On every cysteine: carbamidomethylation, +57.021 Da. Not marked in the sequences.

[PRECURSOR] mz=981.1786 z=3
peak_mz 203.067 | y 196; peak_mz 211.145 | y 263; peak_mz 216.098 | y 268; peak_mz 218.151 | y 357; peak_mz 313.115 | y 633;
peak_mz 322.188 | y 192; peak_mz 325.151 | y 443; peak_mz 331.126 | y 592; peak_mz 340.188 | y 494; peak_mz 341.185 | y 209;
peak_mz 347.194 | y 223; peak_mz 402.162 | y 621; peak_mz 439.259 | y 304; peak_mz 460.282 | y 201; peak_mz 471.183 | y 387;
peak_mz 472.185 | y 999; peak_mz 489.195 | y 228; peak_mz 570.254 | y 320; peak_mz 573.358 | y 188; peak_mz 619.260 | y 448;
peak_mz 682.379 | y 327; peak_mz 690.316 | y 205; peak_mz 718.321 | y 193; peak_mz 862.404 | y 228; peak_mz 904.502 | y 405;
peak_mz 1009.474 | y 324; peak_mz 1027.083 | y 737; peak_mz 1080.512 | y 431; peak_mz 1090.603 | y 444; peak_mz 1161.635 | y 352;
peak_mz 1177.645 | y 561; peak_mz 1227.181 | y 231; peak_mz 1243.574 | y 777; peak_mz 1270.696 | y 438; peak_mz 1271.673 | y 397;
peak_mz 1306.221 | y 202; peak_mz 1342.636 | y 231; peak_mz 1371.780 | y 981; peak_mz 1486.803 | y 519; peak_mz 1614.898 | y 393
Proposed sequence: DSQASVTAEPLEVKDPLASVTTELLEAK
Confidence in the match: secure, 99%
Modified residues: none
Molecular formula: C127H213N31O48
Calculated mass: 2940.5179 Da
Precursor error: -1.3 ppm
Matched intensity: 69%
Source protein: PPM-type phosphatase domain-containing protein (A0A8R2LXC6)
Location: 1401-1428
Measured neutral mass: 2940.514 Da
Fragment annotation:
203.07  b2
211.15  int. PL
216.10  int. SQ
218.15  y2
313.12  b3-H2O
331.13  b3
340.19  int. EPL
341.19  int. KDP
347.19  y3
402.16  b4
439.26  int. PLEV
460.28  y4
471.18  b5-H2O
489.20  b5
570.25  b6-H2O
573.36  y5
682.38  int. PLEVKD
904.50  y8
1027.08  y19^2+
1090.60  y10
1161.64  y11
1177.65  y22^2+
1227.18  y23^2+
1270.70  y24^2+
1306.22  y25^2+
1371.78  y13
1486.80  y14
1614.90  y15

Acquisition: The origin of the sample is Bombyx mori. Conditions of this sample: material: whole animal; time: pupa, day 3 post-pupation; stage: pupa. Protease for the digest: trypsin. Fragmentation by HCD; spectra measured on Orbitrap Exploris 480.